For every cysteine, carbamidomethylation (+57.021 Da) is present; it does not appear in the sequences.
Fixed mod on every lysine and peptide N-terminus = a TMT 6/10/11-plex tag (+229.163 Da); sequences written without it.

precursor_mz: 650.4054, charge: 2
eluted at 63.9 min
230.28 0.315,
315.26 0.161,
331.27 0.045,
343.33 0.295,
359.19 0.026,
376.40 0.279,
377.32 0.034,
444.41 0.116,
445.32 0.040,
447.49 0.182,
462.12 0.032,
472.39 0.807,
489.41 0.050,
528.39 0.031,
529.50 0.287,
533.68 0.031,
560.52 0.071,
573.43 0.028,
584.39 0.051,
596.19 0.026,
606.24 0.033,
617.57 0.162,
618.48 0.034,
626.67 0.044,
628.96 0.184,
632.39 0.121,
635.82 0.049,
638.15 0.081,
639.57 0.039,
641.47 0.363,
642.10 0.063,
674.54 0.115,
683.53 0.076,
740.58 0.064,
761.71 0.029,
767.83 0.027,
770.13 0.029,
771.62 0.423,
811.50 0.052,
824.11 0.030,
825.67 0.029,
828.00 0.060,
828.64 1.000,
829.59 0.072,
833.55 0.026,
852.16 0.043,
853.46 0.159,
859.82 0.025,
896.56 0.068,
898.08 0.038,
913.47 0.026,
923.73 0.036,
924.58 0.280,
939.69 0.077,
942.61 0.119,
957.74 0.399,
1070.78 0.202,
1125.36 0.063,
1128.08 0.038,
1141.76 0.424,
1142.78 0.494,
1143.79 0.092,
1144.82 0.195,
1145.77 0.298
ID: LEGPGGLAK [very strong]
Calculated mass: 1298.7964 Da
Mass error: -0.1 ppm
Bond coverage: 8 of 8
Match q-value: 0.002
Precursor neutral mass: 1298.796 Da
Termini: one end was not made by the enzyme
Stretches of unproven order: none
Annotation:
- 828.64: y7
- 472.39: b2
- 771.62: y6
- 957.74: y8
- 641.47: precursor-H2O++
- 343.33: b1
- 529.50: b3
- 924.58: b8
- 376.40: y1
- 447.49: y2
- 617.57: y4
- 315.26: a1
- 444.41: a2
- 674.54: y5
- 939.69: y8-H2O
- 683.53: b5
- 829.59: y7 isotope
- 560.52: y3
- 740.58: b6
- 811.50: y7-NH3
- 618.48: y4 isotope
- 377.32: y1 isotope
- 825.67: a7

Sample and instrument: Source organism: Mus musculus. Cleaved with trypsin. Fragmentation was carried out by CID, with Orbitrap Fusion as the instrument. Fragment tolerance: 0.5 m/z.